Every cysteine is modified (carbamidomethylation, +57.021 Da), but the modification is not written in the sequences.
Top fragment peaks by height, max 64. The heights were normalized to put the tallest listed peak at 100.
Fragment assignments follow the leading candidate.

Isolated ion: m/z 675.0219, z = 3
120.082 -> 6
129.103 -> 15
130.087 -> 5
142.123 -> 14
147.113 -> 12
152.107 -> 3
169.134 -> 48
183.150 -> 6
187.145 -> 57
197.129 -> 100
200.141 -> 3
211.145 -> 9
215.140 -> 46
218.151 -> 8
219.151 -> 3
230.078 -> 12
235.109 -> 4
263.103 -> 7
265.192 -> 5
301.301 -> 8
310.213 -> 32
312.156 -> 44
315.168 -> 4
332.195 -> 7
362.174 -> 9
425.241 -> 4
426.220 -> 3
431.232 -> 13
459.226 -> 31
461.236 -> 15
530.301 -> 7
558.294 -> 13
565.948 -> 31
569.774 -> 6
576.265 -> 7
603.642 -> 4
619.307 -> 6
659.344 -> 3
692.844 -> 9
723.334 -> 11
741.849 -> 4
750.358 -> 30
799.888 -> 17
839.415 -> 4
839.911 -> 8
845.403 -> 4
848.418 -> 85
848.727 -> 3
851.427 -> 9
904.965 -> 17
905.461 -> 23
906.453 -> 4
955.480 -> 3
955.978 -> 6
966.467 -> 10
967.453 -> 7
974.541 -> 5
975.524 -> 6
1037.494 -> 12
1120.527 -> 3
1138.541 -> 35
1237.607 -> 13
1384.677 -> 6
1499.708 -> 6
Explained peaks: 120.08 is imm. F | 129.10 is y1-H2O | 130.09 is y1-NH3 | 147.11 is y1 | 183.15 is int LP-CO | 187.15 is a2 | 197.13 is b2-H2O | 200.14 is y2-H2O | 211.15 is int LP | 215.14 is b2 | 218.15 is y2 | 235.11 is int DF-CO | 263.10 is int DF | 310.21 is b3-H2O | 312.16 is int PVD | 315.17 is y3-NH3 | 332.20 is y3 | 362.17 is y6++ | 425.24 is int LPVD | 426.22 is y7++ | 459.23 is int PVDF | 461.24 is y4 | 558.29 is int PVDFV | 565.95 is y15+++ | 569.77 is y10++ | 576.27 is y5 | 603.64 is y16+++ | 619.31 is y11++ | 659.34 is int PVDFVT | 692.84 is y12++ | 723.33 is y6 | 741.85 is y13-NH3++ | 750.36 is y13++ | 799.89 is y14++ | 839.42 is y15-H2O++ | 839.91 is y15-NH3++ | 848.42 is y15++ | 851.43 is y7 | 904.97 is y16++ | 905.46 is y16++ M+1 | 955.48 is y17++ | 955.98 is y17++ M+1 | 966.47 is y8 | 1037.49 is y9 | 1120.53 is y10-H2O | 1138.54 is y10 | 1237.61 is y11 | 1384.68 is y12 | 1499.71 is y13
Top candidate: ITLPVDFVTADKFDENAK (confidence 0.99)
Elemental formula: C92H143N21O30 | Calculated mass: 2022.0310 Da | Precursor mass error: +6.4 ppm | Matched intensity: 85% | Cleavages seen: 17 of 17 | Protein: Phosphoglycerate kinase 1 (PGK1, P00558) | Protein positions: 280-297 | Species: Homo sapiens | Residues whose order the peaks leave open: none

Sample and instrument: Species sampled: Homo sapiens. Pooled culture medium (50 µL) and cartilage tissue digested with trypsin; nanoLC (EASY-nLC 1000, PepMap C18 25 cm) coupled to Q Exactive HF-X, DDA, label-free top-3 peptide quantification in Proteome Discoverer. Sample details: material: articular cartilage; clinical group: normal (Collins grade 0-1); treatment: no treatment; time: 21 days culture; medium: low-glucose phenol red-free DMEM. Cleavage enzyme: trypsin. Fragmentation by HCD; spectra measured on Q Exactive HF-X.